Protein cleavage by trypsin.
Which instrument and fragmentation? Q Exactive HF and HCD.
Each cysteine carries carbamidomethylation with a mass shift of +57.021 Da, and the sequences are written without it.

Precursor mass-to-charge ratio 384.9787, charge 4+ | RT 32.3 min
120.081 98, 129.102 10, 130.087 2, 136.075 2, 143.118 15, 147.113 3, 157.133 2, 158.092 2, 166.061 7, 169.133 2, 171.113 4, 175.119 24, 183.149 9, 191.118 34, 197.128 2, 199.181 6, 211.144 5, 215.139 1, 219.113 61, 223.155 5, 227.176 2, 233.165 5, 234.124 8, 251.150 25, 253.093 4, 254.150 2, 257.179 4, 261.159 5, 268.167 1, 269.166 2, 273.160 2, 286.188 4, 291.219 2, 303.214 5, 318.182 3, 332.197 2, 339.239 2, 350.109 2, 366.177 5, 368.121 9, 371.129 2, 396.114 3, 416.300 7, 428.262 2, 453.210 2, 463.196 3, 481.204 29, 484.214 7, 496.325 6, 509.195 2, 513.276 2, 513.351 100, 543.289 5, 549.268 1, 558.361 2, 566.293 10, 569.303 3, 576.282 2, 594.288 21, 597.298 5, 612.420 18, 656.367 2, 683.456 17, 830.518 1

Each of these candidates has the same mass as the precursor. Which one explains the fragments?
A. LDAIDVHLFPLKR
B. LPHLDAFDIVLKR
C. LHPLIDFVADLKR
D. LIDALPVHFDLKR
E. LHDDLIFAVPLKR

E
Compare the matched b and y ions: 5 for A, 4 for B, 4 for C, 4 for D and 12 for E.

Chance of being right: 99%
What each peak is: y(4)+ (513.351) | imm. F (120.081) | internal-FA (219.113) | internal-FA-CO (191.118) | b(4)+ (481.204) | b(2)+ (251.150) | y(1)+ (175.119) | b(5)+ (594.288) | y(5)+ (612.420) | y(6)+ (683.456) | internal-AV-CO (143.118) | a(5)+ (566.293) | internal-HDD (368.121) | internal-PL-CO (183.149) | y(3)+ (416.300) | y(4)-NH3+ (496.325) | internal-LI-CO (199.181) | internal-IF-CO (233.165) | internal-IF (261.159) | y(2)+ (303.214) | b(3)+ (366.177) | a(2)+ (223.155) | internal-PL (211.144) | internal-AV (171.113) | internal-HD (253.093) | y(2)-NH3+ (286.188) | y(4)++ (257.179) | internal-FAV (318.182) | b(4)-H2O+ (463.196) | internal-LI (227.176) | internal-IFA (332.197) | a(4)+ (453.210) | internal-VP (197.128) | internal-VP-CO (169.133) | internal-PLK (339.239) | y(1)-NH3+ (158.092) | b(5)-H2O+ (576.282) | y(7)+ (830.518) | internal-AVP (268.167)